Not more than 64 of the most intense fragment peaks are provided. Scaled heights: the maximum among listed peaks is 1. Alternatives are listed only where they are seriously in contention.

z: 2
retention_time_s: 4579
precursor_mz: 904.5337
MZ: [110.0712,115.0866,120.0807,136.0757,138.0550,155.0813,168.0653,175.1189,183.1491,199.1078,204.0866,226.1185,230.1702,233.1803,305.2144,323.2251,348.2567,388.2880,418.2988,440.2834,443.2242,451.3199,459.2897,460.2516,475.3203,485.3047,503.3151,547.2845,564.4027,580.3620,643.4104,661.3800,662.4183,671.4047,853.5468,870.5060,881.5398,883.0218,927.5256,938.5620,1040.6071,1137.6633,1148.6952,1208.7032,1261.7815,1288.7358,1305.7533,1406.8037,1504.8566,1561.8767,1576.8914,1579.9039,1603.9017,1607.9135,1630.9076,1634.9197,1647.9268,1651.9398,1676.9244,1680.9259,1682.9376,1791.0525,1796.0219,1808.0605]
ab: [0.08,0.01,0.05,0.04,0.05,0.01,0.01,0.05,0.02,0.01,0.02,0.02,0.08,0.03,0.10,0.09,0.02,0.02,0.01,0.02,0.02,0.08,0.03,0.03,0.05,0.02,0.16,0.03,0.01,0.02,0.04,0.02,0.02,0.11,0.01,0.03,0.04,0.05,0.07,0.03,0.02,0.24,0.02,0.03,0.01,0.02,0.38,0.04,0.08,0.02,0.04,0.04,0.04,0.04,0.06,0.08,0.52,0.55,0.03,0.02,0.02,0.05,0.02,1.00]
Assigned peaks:
m/z 175.12: y1
m/z 305.21: whole tag
m/z 443.22: y4-NH3
m/z 460.25: y4
m/z 475.32: a2
m/z 485.30: b2-H2O
m/z 503.32: b2
m/z 547.28: y5
m/z 643.41: a4
m/z 671.40: b4
m/z 853.55: a6
m/z 870.51: y8
m/z 881.54: b6
m/z 927.53: y9
m/z 938.56: b7
m/z 1040.61: y10
m/z 1137.66: y11
m/z 1148.70: b9
m/z 1208.70: y12
m/z 1261.78: b10
m/z 1288.74: y13-NH3
m/z 1305.75: y13
m/z 1406.80: y14
m/z 1808.06: parent
What it could be:
#1 (tmtpro)-PTPAPLGPILSPTSR - 99%
Modified residues: a TMTpro tag on the N-terminus
Calculated mass: 1807.0528 Da
Mass error: +0.0 ppm
Intensity explained: 51%
Bonds covered: 11 of 14
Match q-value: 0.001
Protein's organism: Rattus norvegicus
Measured neutral mass: 1807.053 Da
Stretches of unproven order: P8-I9, P12-S14

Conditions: The sample was taken from Rattus norvegicus. Sample conditions: material: hippocampus; time: young adult (8 weeks old at start); tmt mix: ethanol gavage and water gavage rats; fraction: 14. Digestion: trypsin. MS used: Q Exactive HF.